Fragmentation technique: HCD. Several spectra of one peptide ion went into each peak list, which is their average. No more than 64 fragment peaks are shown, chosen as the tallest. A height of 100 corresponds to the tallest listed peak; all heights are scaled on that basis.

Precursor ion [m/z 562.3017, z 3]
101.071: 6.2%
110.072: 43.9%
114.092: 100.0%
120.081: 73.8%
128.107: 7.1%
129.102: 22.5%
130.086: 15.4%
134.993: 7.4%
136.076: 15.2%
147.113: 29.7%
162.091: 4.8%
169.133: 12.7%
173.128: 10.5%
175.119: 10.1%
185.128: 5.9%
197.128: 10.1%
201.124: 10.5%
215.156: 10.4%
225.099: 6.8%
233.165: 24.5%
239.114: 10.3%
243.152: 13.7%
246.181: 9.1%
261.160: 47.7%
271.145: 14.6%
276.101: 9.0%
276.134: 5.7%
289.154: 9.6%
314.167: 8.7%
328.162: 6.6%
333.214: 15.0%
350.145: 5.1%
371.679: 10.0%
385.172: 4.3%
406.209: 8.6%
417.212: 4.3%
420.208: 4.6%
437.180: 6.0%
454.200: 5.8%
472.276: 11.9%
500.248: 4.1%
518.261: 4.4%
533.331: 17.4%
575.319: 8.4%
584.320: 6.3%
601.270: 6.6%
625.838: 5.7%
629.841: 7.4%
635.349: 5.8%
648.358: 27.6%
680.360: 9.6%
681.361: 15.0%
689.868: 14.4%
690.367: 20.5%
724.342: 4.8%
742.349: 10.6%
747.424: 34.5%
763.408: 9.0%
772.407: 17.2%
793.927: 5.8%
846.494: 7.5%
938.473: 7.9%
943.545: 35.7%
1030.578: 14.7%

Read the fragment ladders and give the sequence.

Neutral mass 1683.883 Da (precursor m/z 562.3017, 3+).

y ions read from the C-terminal end; the starting point is water plus a proton (19.018):
y1 147.113: +128.095 = K
y2 246.181: +99.068 = V
y3 333.214: +87.033 = S
y5 533.331: +200.117 = maybe L/I + S, or T + V; order not shown
y6 648.358: +115.027 = D
y7 747.424: +99.066 = V
y8 846.494: +99.070 = V
y9 943.545: +97.051 = P
y10 1030.578: +87.033 = S
End of the y ladder to MH+: 654.31 = a stretch that the mass alone does not identify

b series from the N-terminal end, starting value H+ (1.007):
b 289.154: +288.147 = a stretch that the mass alone does not identify
b 417.212: +128.058 = Q
b 518.261: +101.049 = T
b 742.349: +224.088 = maybe H + S; order not shown
b 938.473: +196.124 = maybe P + V; order not shown

The complement of y 1030.578 lies 137.06 from b 518.261: H

Combined: (288.147 Da)QTHSPVVD(200.117 Da)SVK. These steps give only the mass of each gap.

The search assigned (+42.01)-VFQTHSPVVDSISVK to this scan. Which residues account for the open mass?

(+42.01)-VF accounts for the 288.147 gap (calc. 288.147).
SI accounts for the 200.117 gap (calc. 200.116).
Peptide mass: 1683.883 Da (calculated).

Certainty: firm
Fragment matches: {"Q immonium": 101.071, "H immonium": 110.072, "a1": 114.092, "F immonium": 120.081, "y1-H2O": 129.102, "y1-NH3": 130.086, "y1": 147.113, "int PV-CO": 169.133, "int SI-CO": 173.128, "int PV": 197.128, "int SI": 201.124, "int HS": 225.099, "int TH": 239.114, "y2": 246.181, "a2": 261.160, "b2-H2O": 271.145, "int FQ": 276.134, "b2": 289.154, "int VVD": 314.167, "b5^2+": 328.162, "y3": 333.214, "b6^2+": 371.679, "b3": 417.212, "b7^2+": 420.208, "int QTHS": 454.200, "y9^2+": 472.276, "b4-H2O": 500.248, "b4": 518.261, "y5": 533.331, "y11-H2O^2+": 575.319, "y11^2+": 584.320, "y12-H2O^2+": 625.838, "y6": 648.358, "y13-H2O^2+": 689.868, "y13-NH3^2+": 690.367, "b6-H2O": 724.342, "b6": 742.349, "y7": 747.424, "y14-H2O^2+": 763.408, "y14^2+": 772.407, "y8": 846.494, "b8": 938.473, "y9": 943.545, "y10": 1030.578}